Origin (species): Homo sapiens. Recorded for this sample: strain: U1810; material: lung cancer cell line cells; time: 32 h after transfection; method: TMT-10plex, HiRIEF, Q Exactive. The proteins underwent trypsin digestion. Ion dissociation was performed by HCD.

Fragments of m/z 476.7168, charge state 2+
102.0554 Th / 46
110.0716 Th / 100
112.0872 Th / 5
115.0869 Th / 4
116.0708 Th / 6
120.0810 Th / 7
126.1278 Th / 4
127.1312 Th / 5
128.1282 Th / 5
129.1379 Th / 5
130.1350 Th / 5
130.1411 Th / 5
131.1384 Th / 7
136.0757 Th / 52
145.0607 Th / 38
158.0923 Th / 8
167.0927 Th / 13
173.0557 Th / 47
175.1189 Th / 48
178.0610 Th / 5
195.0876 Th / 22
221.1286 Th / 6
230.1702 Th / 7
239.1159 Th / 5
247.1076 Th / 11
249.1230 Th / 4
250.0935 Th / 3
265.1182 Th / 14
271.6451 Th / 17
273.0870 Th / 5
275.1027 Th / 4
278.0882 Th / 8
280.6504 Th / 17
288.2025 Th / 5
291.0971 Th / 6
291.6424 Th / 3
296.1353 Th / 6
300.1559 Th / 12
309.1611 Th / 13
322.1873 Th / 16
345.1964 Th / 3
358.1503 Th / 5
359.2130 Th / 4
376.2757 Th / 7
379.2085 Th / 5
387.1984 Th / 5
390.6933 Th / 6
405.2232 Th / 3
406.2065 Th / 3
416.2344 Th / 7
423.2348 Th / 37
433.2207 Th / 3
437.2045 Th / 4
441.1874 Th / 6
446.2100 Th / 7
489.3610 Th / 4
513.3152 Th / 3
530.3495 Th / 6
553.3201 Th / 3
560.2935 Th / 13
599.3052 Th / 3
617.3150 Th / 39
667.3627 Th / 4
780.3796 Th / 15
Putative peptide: (+43.01)-EYGHTFR [near certain, 99%]
Formula: C42H57N13O13 | Cleavages seen: 6 of 6 | Organism: Homo sapiens | Order taken from the database: none
Peak labels:
175.1189 → y1
322.1873 → y2
423.2348 → y3
560.2935 → y4
280.6504 → y4++
617.3150 → y5
309.1611 → y5++
780.3796 → y6
390.6933 → y6++
173.0557 → b1
158.0923 → y1-NH3
405.2232 → y3-H2O
406.2065 → y3-NH3
271.6451 → y4-H2O++
599.3052 → y5-H2O
300.1559 → y5-H2O++
145.0607 → a1
167.0927 → internal GH-CO
195.0876 → internal GH
221.1286 → internal TF-CO
239.1159 → internal HT
249.1230 → internal TF
296.1353 → internal GHT
358.1503 → internal YGH
102.0554 → imm E
110.0716 → imm H
112.0872 → imm R-NH3
120.0810 → imm F
136.0757 → imm Y